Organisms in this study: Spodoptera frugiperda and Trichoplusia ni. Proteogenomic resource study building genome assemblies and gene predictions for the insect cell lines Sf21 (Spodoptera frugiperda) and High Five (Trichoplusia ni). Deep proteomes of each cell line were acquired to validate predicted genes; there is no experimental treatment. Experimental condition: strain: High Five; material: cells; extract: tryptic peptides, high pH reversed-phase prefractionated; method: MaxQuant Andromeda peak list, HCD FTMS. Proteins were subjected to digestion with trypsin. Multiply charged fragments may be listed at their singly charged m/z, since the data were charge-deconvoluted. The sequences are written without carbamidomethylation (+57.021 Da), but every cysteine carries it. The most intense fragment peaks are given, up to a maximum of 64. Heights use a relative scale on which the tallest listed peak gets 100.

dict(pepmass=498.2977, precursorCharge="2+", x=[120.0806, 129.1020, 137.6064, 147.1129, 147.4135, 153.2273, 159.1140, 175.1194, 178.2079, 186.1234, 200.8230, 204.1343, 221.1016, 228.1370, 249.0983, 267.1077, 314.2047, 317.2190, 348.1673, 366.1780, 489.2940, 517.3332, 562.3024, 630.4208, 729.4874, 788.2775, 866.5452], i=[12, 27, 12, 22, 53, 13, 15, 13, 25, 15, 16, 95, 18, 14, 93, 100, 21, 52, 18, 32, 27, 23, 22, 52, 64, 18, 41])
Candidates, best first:
#1 EHVITVIGK | 99%
Mods: none; Molecular formula: C45H78N12O13; Precursor mass error: -0.3 ppm; Explained intensity: 75%; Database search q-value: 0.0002; Protein: Thioredoxin domain-containing protein 11 (LOC113491964, A0A7E5V9Q6); Position in protein: 816-824; Neutral mass: 994.581 Da
Fragment matches:
  147.11 y1+
  204.13 y2+
  317.22 y3+
  517.33 y5+
  630.42 y6+
  729.49 y7+
  866.55 y8+
  267.11 b2+
  366.18 b3+
  129.10 y1-H2O+
  186.12 y2-H2O+
  249.10 b2-H2O+
  348.17 b3-H2O+
  562.30 b5-H2O+
  489.29 prec-H2O++